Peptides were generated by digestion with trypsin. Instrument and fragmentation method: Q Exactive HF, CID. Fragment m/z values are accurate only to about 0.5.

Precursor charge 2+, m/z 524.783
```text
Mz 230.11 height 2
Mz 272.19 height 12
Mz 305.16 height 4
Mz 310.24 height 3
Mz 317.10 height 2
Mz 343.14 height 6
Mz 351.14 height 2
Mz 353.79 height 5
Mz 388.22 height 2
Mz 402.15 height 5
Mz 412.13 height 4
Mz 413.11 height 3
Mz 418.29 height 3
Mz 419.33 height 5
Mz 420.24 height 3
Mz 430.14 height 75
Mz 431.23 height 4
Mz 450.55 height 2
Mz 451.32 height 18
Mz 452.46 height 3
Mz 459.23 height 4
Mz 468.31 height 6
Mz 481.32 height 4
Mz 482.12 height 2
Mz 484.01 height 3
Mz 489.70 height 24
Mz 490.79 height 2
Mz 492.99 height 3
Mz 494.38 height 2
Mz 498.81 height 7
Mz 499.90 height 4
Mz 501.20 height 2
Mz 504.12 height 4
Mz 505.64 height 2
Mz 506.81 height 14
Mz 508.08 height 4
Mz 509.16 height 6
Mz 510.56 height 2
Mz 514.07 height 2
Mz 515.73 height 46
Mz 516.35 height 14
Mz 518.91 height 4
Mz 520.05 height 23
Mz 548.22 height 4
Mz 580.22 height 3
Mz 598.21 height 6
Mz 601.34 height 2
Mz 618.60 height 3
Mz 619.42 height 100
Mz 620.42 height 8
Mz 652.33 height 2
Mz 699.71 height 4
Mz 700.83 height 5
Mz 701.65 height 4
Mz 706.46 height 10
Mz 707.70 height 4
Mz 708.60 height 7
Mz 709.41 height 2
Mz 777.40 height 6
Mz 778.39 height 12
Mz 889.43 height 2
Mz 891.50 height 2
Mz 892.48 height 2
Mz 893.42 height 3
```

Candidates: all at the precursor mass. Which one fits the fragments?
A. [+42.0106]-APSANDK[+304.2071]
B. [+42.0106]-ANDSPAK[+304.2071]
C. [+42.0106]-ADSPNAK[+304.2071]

(B)
Matching the b and y ions to the spectrum gives 4 for A, 8 for B and 4 for C.

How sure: 0.90
Ion assignments: 451.32 y(1), 619.42 y(3), 706.46 y(4), 468.31 y(6)²⁺, 343.14 b(3), 430.14 b(4), 598.21 b(6), 412.13 b(4)-H2O, 509.16 b(5)-H2O, 580.22 b(6)-H2O, 515.73 parent-H2O²⁺, 431.23 b(4) iso1, 452.46 y(1) iso1, 620.42 y(3) iso1